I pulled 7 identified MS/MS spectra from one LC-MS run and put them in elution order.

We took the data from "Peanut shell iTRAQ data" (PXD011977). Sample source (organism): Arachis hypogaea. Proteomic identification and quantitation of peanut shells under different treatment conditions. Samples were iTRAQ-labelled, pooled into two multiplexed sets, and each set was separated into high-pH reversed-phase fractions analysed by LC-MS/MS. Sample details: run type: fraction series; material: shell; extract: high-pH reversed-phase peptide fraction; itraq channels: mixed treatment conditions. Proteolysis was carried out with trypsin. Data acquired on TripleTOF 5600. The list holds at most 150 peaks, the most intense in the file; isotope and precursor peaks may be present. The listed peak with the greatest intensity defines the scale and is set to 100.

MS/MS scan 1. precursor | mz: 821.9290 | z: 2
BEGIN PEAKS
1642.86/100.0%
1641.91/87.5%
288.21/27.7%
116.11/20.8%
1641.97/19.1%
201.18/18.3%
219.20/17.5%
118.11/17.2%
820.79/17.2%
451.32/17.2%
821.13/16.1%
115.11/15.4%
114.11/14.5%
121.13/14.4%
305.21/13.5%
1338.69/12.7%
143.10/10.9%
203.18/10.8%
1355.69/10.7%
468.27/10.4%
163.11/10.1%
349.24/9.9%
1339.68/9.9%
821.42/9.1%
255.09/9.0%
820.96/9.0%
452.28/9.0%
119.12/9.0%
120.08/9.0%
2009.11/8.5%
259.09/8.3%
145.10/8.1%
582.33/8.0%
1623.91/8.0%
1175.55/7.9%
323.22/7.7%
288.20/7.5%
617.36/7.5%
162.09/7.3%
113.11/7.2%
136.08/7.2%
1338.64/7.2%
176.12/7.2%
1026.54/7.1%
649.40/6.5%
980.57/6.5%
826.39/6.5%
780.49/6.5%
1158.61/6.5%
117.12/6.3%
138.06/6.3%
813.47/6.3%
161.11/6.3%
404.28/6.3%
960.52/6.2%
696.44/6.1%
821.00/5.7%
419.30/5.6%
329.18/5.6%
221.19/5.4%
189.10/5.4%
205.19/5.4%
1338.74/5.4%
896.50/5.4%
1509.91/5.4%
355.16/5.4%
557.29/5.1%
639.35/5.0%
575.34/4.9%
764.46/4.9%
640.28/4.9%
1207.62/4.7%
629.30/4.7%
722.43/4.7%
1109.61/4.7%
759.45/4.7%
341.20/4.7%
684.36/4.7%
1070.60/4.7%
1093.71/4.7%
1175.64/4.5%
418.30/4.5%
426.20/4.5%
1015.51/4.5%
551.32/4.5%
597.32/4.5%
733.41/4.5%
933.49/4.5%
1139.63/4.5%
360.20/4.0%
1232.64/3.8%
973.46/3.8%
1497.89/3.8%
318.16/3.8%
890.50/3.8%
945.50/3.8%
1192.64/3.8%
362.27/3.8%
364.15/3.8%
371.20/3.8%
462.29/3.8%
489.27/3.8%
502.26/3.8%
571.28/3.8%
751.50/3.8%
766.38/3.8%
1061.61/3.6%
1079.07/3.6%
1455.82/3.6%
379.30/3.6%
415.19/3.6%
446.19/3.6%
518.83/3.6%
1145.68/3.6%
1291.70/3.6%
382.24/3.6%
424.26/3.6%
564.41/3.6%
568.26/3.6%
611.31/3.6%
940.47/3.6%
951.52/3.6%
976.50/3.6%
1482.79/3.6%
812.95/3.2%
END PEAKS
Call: [iTRAQ8plex]-YNTTIETLDLR 0.90
Formula: C65[13C]7H119N18[15N]O24 | Precursor mass error: -27.1 ppm | Order taken from the database: T4-E6, T7-D9, L10-R11
Peak identities: reporter 113.11, reporter 114.11, reporter 115.11, reporter 116.11, reporter 117.12, reporter 118.11, reporter 119.12, y(2) 288.20, b(1) 468.27, b(2) 582.33, y(5) 617.36, b(4)-H2O 766.38, prec-H2O^2 812.95, prec-NH3^2 813.47, y(8) 960.52, b(6) 1026.54, y(9) 1061.61, b(7)-H2O 1109.61, y(10)-NH3 1158.61, y(10) 1175.64, b(9)-NH3 1338.69, b(9)-NH3+i 1339.68, b(9) 1355.69

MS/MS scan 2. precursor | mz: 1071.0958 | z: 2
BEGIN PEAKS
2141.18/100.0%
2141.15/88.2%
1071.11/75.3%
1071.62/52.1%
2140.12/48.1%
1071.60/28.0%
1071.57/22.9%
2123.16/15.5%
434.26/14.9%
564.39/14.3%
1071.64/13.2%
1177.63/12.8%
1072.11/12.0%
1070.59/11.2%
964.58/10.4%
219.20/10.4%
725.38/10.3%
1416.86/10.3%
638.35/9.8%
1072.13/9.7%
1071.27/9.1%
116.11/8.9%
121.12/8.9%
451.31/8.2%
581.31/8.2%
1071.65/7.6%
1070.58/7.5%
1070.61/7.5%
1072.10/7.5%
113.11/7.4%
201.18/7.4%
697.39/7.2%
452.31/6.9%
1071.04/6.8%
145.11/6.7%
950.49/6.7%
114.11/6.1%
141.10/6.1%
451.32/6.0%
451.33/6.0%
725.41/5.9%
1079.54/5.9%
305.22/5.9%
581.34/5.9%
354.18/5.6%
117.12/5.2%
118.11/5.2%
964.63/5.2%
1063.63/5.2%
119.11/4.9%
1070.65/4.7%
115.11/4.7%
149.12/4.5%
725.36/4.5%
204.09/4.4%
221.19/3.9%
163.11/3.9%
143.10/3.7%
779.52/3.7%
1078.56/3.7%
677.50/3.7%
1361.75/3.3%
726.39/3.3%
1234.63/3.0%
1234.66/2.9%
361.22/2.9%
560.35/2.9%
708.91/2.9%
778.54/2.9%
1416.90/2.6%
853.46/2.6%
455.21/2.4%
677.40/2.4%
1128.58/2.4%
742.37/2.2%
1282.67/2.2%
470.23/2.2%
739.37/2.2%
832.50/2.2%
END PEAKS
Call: [iTRAQ8plex]-EFGSPQQVGETLIK[iTRAQ8plex] 0.99
Formula: C82[13C]14H157N23[15N]2O29 | Precursor mass error: -10.2 ppm | Order taken from the database: P5-Q6
Peak identities: reporter 113.11, reporter 114.11, reporter 115.11, reporter 116.11, reporter 117.12, reporter 118.11, reporter 119.11, reporter 121.12, tag ion 305.22, internal PQQ 354.18, b(1) 434.26, y(1) 451.32, y(2) 564.39, b(2) 581.34, b(3) 638.35, y(3) 677.50, a(4) 697.39, y(10)^2 708.91, b(4) 725.38, b(4)+i 726.39, y(4) 778.54, b(6) 950.49, y(6) 964.58, y(7) 1063.63, prec^2 1071.11, prec^2+i 1071.60, b(7) 1078.56, b(8) 1177.63, b(9) 1234.63, y(10) 1416.86

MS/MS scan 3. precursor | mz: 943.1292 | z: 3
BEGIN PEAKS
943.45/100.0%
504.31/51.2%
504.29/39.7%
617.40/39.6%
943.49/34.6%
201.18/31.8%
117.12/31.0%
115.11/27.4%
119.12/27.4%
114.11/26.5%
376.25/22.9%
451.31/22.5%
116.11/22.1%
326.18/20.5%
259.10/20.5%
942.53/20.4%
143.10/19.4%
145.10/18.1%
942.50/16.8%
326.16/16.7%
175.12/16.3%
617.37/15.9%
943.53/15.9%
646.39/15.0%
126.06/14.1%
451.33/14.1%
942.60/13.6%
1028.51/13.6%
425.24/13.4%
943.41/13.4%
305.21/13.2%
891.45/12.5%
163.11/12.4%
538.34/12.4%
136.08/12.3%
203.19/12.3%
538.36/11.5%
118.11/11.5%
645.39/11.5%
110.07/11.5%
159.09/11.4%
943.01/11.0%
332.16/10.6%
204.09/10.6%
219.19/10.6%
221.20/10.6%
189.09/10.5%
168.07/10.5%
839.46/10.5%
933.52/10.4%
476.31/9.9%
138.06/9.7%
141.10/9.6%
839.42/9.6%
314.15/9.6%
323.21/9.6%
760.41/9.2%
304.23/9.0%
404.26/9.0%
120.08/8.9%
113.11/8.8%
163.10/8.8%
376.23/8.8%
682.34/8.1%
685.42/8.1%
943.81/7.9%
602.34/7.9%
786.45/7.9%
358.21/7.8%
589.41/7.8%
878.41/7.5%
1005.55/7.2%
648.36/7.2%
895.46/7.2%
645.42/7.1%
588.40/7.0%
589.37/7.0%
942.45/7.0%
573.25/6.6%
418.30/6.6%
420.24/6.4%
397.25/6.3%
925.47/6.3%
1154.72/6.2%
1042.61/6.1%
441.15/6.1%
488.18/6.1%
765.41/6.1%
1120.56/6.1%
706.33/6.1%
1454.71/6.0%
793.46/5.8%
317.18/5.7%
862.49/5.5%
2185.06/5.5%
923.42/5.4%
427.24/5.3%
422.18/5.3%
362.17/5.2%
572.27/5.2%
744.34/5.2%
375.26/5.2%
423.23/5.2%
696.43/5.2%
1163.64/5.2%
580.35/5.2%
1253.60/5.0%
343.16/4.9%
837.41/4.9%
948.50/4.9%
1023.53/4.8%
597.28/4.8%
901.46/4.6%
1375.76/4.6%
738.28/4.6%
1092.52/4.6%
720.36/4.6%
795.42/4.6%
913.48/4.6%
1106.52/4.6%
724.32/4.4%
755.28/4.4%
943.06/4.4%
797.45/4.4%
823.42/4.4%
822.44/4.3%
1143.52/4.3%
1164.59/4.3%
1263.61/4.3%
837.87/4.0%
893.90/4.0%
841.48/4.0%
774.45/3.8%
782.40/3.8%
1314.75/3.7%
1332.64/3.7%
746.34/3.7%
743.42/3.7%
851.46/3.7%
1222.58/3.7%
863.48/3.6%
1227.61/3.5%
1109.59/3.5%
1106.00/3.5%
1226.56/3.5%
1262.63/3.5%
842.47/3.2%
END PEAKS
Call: [iTRAQ8plex]-AQIPLDVIWNDDDHMDGHK[iTRAQ8plex] 0.99
Formula: C110[13C]14H191N33[15N]2O38S | Precursor mass error: -19.9 ppm | Order taken from the database: P4-V7, N10-D12
Peak identities: H immonium 110.07, reporter 113.11, reporter 114.11, reporter 115.11, reporter 116.11, reporter 117.12, reporter 118.11, reporter 119.12, W immonium 159.09, y(3)^2 323.21, b(1) 376.25, internal PLDV 425.24, y(1) 451.31, a(2) 476.31, b(2) 504.31, y(7)^2 572.27, y(2) 588.40, a(3) 589.41, b(3) 617.40, y(3) 645.39, b(4)-H2O 696.43, y(4)-NH3 743.42, y(10)^2 744.34, y(4) 760.41, y(5) 891.45, y(12)^2 893.90, y(6) 1028.51, y(16)^2 1106.00, b(17)^2 1120.56, y(7) 1143.52, b(8) 1154.72, y(18)^2 1226.56

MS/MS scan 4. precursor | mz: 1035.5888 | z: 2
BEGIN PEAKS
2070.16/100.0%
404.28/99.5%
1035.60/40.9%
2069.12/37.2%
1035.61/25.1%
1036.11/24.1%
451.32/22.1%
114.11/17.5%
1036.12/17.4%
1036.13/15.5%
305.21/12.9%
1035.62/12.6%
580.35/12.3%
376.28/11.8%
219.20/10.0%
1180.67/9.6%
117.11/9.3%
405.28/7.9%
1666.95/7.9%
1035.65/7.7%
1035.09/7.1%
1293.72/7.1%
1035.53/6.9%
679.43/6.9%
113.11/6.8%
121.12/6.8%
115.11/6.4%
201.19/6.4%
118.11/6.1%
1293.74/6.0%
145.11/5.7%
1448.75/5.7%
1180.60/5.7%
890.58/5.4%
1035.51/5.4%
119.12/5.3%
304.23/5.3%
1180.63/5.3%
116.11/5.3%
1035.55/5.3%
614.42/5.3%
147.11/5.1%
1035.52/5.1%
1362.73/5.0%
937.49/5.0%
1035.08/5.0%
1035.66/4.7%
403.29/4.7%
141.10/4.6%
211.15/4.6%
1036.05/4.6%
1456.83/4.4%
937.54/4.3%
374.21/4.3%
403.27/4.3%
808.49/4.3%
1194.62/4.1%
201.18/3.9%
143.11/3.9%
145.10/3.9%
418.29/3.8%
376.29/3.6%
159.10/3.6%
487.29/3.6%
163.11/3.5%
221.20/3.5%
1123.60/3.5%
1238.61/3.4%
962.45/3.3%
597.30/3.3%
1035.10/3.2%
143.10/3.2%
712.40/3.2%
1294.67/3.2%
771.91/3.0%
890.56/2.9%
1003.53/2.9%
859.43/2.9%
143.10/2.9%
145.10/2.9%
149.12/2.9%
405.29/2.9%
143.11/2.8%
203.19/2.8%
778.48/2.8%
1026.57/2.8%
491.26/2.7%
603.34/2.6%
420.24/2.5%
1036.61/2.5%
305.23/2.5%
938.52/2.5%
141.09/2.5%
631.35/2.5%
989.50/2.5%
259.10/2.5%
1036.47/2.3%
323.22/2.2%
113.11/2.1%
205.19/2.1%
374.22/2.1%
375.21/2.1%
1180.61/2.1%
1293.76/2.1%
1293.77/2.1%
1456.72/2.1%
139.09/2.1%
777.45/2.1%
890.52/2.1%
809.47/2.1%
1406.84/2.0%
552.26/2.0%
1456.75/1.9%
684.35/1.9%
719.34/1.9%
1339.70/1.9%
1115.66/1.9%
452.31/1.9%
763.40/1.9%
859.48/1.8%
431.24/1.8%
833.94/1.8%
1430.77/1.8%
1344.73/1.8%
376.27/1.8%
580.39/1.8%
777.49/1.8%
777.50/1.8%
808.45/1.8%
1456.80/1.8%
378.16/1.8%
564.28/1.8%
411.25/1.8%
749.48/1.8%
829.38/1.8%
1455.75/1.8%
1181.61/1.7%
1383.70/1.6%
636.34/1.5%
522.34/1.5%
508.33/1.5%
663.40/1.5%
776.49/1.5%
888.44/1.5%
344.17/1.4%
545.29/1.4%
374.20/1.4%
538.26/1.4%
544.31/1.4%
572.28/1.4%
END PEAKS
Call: [iTRAQ8plex]-VPLYIGSVEEVEK[iTRAQ8plex] 0.99
Formula: C81[13C]14H156N20[15N]2O28 | Precursor mass error: -11.6 ppm | Order taken from the database: P2-L3, S7-V8
Peak identities: reporter 113.11, reporter 113.11, reporter 114.11, reporter 115.11, reporter 116.11, reporter 117.11, reporter 118.11, reporter 119.12, reporter 121.12, tag ion 305.21, internal PLY 374.21, internal PLY+i 375.21, a(1) 376.28, b(1) 404.28, b(1)+i 405.28, y(1) 451.32, internal PLYI 487.29, internal PLYIG 544.31, y(2) 580.35, b(3) 614.42, internal PLYIGS 631.35, y(3) 679.43, a(4) 749.48, b(4) 777.49, y(4) 808.49, y(12)^2 833.94, b(5) 890.56, y(5) 937.49, prec-H2O^2 1026.57, prec^2 1035.60, b(8)-H2O 1115.66, y(7) 1123.60, y(8) 1180.63, y(9) 1293.72, y(10) 1456.75, y(12) 1666.95, prec 2070.16

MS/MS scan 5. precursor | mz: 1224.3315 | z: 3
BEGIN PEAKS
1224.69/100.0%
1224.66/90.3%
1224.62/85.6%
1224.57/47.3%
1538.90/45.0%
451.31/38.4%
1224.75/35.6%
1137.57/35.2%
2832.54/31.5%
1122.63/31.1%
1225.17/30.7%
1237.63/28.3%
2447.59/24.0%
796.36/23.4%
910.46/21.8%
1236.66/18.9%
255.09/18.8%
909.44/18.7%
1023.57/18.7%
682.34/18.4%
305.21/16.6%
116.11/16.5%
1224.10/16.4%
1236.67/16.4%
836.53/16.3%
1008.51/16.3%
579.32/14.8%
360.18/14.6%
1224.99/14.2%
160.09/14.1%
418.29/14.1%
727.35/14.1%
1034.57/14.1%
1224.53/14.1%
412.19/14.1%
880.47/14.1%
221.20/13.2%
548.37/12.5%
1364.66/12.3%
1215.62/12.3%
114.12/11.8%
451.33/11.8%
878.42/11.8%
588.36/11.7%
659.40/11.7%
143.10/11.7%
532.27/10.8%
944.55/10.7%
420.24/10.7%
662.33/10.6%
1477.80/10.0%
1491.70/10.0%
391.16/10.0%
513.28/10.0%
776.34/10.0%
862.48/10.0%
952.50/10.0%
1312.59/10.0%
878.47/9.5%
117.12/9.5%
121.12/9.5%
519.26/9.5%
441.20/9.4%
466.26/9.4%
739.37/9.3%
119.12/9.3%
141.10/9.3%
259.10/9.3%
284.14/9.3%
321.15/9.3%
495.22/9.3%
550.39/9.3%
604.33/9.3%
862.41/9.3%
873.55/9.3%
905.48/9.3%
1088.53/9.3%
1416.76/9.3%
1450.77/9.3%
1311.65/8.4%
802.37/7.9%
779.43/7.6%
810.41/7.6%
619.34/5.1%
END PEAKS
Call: [iTRAQ8plex]-DFDNIVEVQLGAPWPFPPLDATATLAHK[iTRAQ8plex] 0.99
Formula: C157[13C]14H260N40[15N]2O47 | Precursor mass error: +1.9 ppm | Order taken from the database: F2-D3, G11-F16, P17-T22, T24-L25
Peak identities: reporter 114.12, reporter 116.11, reporter 117.12, reporter 119.12, internal GAPW 412.19, b(1) 420.24, y(1) 451.31, y(2) 588.36, y(3) 659.40, b(3) 682.34, b(4) 796.36, y(5) 873.55, b(5) 909.44, y(6) 944.55, b(6) 1008.51, b(7) 1137.57, b(8) 1236.66, b(9) 1364.66, b(10) 1477.80, y(12) 1538.90

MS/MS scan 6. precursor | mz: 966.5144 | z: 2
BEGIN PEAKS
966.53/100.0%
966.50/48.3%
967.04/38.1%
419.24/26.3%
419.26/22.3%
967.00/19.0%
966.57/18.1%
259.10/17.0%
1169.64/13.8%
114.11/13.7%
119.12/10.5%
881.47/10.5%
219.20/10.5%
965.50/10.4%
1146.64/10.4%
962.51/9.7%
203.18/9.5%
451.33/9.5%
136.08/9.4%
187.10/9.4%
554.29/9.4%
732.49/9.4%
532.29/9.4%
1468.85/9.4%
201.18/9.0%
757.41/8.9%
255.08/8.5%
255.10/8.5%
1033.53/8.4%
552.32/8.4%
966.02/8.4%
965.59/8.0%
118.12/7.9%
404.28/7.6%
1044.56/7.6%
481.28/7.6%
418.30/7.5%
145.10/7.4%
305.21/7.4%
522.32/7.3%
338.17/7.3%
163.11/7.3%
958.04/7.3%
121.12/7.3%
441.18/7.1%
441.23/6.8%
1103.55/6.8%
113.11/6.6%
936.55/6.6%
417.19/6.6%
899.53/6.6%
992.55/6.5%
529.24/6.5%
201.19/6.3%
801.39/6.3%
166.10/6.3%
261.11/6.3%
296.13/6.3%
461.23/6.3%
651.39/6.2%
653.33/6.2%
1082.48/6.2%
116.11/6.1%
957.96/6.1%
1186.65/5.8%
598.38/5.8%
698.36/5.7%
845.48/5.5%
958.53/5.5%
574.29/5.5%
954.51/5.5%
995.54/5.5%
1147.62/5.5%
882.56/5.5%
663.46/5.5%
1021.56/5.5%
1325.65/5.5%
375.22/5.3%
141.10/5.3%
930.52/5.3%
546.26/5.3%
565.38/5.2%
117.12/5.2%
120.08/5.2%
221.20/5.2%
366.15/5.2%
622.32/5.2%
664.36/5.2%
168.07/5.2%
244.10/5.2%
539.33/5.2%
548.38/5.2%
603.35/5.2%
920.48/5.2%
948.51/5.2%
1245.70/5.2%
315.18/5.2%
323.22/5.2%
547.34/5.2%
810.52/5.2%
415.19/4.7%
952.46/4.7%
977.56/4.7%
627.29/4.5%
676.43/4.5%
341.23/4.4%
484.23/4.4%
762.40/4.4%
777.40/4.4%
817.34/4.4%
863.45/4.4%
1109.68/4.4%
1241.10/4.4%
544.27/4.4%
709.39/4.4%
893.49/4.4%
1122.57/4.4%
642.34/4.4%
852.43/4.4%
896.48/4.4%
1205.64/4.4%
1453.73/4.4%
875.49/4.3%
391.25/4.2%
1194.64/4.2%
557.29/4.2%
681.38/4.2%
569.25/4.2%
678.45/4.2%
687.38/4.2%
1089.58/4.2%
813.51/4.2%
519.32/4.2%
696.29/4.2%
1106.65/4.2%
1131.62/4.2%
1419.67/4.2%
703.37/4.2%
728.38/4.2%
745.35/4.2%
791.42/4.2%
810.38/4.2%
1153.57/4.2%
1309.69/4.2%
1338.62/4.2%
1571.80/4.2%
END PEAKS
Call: [iTRAQ8plex]-NPGNVLAVMEELVSR 0.90
Formula: C76[13C]7H142N23[15N]O26S | Precursor mass error: -16.1 ppm | Order taken from the database: P2-N4, M9-E10, E11-L12, V13-R15
Peak identities: reporter 113.11, reporter 114.11, reporter 116.11, reporter 117.12, reporter 118.12, reporter 119.12, reporter 121.12, tag ion 305.21, a(1) 391.25, b(1) 419.26, y(5) 603.35, b(4) 687.38, y(14)^2 757.41, y(7) 863.45, b(6) 899.53, prec-NH3^2 958.04, prec-NH3^2+i 958.53, y(8) 962.51, prec^2 966.53, prec^2+i 967.04, y(9) 1033.53, y(10) 1146.64, y(11) 1245.70, b(12) 1571.80

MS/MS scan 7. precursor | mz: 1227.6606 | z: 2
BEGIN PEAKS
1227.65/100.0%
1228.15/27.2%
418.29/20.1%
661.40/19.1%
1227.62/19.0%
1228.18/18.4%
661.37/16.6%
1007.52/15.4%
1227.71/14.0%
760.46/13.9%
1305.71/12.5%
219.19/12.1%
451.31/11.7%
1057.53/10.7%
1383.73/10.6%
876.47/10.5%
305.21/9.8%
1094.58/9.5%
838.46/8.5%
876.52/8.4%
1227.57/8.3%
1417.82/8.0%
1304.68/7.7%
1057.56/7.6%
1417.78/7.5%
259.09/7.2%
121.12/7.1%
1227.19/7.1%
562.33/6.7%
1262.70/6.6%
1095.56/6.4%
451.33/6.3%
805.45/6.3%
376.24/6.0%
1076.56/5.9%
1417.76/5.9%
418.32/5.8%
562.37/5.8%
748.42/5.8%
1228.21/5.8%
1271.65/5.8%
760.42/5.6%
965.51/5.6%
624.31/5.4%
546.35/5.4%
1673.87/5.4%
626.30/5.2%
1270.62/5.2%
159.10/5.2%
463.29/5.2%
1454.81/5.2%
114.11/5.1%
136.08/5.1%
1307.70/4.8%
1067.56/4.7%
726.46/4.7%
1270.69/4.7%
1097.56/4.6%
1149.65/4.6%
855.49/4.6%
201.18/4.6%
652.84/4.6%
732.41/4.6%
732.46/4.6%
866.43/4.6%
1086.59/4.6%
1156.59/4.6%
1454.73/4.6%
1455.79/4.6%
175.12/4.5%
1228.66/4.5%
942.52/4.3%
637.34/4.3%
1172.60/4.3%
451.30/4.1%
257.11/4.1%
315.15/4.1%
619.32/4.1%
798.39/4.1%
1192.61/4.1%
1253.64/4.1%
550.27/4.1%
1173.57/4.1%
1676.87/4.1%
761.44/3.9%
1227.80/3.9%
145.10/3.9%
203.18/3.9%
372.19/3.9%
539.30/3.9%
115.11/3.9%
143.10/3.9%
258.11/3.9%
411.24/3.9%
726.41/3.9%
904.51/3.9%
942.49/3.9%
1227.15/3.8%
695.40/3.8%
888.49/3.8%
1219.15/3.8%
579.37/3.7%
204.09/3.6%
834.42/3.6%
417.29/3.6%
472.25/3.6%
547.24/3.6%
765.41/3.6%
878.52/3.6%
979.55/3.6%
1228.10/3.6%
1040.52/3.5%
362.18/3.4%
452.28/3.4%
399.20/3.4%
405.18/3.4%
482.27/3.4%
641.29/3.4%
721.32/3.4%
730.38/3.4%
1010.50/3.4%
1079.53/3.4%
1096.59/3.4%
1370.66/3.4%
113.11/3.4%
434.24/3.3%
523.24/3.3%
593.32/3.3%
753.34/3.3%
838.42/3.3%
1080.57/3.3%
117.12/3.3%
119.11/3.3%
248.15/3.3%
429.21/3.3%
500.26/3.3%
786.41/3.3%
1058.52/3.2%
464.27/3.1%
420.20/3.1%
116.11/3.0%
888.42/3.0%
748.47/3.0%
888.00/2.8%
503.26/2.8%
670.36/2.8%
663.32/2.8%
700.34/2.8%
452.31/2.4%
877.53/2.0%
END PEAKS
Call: [iTRAQ8plex]-IQDVPYEILNVLEFNSTR 0.99
Formula: C104[13C]7H176N27[15N]O34 | Precursor mass error: -1.7 ppm | Order taken from the database: P5-E7, F14-T17
Peak identities: reporter 113.11, reporter 114.11, reporter 115.11, reporter 116.11, reporter 117.12, reporter 119.11, reporter 121.12, Y immonium 136.08, y(1) 175.12, tag ion 305.21, b(1) 418.29, internal PYEI 503.26, b(2) 546.35, y(5) 624.31, b(3) 661.37, internal PYEILN 730.38, a(4) 732.46, y(6) 753.34, b(4) 760.46, y(7) 866.43, y(15)-H2O^2 888.49, y(8) 965.51, y(17)-NH3^2 1010.50, y(9) 1079.53, b(7) 1149.65, y(10) 1192.61, prec-NH3^2 1219.15, prec^2 1227.65, b(8) 1262.70, y(11) 1305.71, y(12)-NH3 1417.76, y(14)-H2O 1676.87